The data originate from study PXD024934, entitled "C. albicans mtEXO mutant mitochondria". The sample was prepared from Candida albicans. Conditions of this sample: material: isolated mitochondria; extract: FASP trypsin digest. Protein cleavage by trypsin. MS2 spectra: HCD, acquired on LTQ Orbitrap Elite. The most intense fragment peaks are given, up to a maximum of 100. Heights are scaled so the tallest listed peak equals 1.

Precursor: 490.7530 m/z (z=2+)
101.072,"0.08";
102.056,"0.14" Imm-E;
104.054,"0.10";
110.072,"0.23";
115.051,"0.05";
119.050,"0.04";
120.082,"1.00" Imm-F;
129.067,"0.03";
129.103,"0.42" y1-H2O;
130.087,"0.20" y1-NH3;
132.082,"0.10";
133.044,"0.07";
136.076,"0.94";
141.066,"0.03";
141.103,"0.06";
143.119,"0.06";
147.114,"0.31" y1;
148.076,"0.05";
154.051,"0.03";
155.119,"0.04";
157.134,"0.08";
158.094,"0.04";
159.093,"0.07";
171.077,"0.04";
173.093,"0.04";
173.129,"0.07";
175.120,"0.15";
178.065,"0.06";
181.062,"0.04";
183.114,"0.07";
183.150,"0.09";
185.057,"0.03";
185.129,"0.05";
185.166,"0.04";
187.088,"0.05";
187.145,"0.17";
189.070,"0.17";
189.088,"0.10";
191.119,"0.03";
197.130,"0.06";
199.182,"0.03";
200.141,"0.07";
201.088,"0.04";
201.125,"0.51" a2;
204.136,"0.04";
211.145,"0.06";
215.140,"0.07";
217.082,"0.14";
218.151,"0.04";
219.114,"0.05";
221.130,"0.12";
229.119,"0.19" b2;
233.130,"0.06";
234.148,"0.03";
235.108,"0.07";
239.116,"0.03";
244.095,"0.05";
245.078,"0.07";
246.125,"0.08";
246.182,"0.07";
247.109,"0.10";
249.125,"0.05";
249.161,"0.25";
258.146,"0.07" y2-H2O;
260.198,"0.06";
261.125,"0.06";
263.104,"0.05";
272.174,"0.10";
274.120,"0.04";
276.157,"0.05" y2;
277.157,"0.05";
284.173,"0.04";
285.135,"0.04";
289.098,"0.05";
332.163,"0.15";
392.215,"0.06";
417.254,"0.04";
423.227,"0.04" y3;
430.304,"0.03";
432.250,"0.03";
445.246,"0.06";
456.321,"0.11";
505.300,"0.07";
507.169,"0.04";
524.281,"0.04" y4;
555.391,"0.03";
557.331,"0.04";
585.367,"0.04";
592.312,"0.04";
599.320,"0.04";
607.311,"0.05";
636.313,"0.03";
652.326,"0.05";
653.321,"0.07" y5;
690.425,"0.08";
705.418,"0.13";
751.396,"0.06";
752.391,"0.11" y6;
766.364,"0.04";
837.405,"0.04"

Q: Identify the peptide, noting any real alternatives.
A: DLVETFEK
Confidence: 0.99

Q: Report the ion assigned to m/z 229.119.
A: You are looking at b2 at m/z 229.119, which corresponds to the first 2 residues (DL), charge 1+.

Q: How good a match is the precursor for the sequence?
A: The expected m/z is 490.7504, making the error +5.3 ppm.

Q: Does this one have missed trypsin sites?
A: Zero missed sites.